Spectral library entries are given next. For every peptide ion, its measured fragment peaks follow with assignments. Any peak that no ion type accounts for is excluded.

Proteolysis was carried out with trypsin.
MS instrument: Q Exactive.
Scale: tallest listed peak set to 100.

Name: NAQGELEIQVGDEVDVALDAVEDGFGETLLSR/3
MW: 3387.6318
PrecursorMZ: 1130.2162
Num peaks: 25
101.071 14 Imm-Q
175.118 36 y1
262.151 15 y2
375.235 50 y3
470.258 16 int(EIQV)
488.316 30 y4
500.210 19 b5
589.365 50 y5
613.293 20 b6
742.341 14 b7
775.431 39 y7
838.393 21 b8-NH3
855.420 39 b8
922.493 28 y8
966.443 15 b9-NH3
979.515 81 y9
983.482 25 b9
1065.509 16 b10-NH3
1082.540 33 b10
1094.542 71 y10
1205.570 18 y11-H2O
1223.586 100 y11
1322.655 27 y12
1393.688 21 y13
1508.718 24 y14
Estimated confidence: very strong

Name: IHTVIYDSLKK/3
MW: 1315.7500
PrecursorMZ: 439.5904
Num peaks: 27
110.071 26 Imm-H
129.102 59 y1-H2O
130.086 10 y1-NH3
136.075 100 Imm-Y
147.112 15 y1
173.128 26 int(TV-CO)
183.112 3 int(TV-H2O)
201.123 15 int(TV)
223.155 4 a2
239.114 4 int(HT)
242.186 3 int(LK)
251.150 11 b2
275.207 3 y2
334.188 5 b3-H2O
352.198 6 b3
366.130 3 int(YDS)
388.292 5 y3
423.270 3 a4
433.255 20 b4-H2O
451.265 22 b4
475.322 16 y4
546.341 9 b5-H2O
564.350 12 b5
572.339 3 y5-H2O
590.350 29 y5
753.414 9 y6
866.497 10 y7
Estimated confidence: very strong

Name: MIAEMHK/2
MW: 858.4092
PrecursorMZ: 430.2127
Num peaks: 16
104.053 34 Imm-M
110.071 30 Imm-H
129.102 26 y1-H2O
130.086 9 y1-NH3
147.112 17 y1
217.137 100 a2
245.132 6 b2
266.162 3 y2-H2O
284.173 4 y2
397.202 3 y3-H2O
415.212 14 y3
469.185 11 int(AEMH)
544.255 7 y4
597.280 7 y5-H2O
615.292 52 y5
728.377 8 y6
Estimated confidence: very strong

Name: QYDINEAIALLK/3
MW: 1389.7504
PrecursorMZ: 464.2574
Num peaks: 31
101.071 6 a1
102.055 59 Imm-E
129.102 37 y1-H2O
130.086 26 y1-NH3
136.075 12 Imm-Y
147.112 49 y1
157.133 34 int(AI-CO)
185.128 57 int(AI)
226.082 7 int(NE-H2O)
242.186 6 y2-H2O
244.093 6 int(NE)
260.197 20 y2
298.214 6 int(IAL)
369.249 9 int(AIAL)
373.280 24 y3
385.207 5 int(EAIA)
389.145 22 b3-H2O
390.128 18 b3-NH3
407.155 32 b3
444.316 100 y4
492.245 6 a4
502.227 12 b4-H2O
503.216 9 b4-NH3
520.238 20 b4
557.401 73 y5
616.273 12 b5-H2O
617.264 6 b5-NH3
628.439 30 y6
634.285 12 b5
746.295 7 b6-NH3
763.327 5 b6
Estimated confidence: very strong